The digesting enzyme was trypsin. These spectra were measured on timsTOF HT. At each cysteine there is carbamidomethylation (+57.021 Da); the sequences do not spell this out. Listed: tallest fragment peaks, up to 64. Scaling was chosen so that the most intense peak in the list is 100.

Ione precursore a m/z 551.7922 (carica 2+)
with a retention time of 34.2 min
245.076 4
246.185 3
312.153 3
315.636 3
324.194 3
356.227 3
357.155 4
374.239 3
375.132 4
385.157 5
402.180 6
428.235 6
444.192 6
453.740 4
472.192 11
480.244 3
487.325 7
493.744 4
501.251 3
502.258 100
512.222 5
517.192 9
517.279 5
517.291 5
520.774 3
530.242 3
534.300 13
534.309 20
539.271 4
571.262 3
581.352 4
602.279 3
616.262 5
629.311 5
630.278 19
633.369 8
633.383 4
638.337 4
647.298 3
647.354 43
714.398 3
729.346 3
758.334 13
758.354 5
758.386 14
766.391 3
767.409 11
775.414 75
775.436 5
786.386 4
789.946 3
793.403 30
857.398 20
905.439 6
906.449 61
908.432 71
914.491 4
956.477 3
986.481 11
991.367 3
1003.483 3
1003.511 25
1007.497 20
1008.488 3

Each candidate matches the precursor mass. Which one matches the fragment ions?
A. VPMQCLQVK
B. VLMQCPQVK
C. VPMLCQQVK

A - VPMQCLQVK.

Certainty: 99%
What each peak is: {"y8(2+)": 502.258, "y6": 775.414, "y7": 906.449, "y5": 647.354, "y8": 1003.511, "b7": 857.398, "int PMQCL": 630.278, "y6-NH3": 758.386, "int PMQCLQ": 758.334, "y8-NH3": 986.481, "int PMQC": 517.192, "y4": 487.325, "int QCL": 402.180, "b5": 616.262, "y8-NH3(2+)": 493.744, "y3": 374.239, "b6": 729.346, "y2": 246.185, "b8": 956.477, "int QCLQ": 530.242, "int CLQV": 501.251, "y3-H2O": 356.227}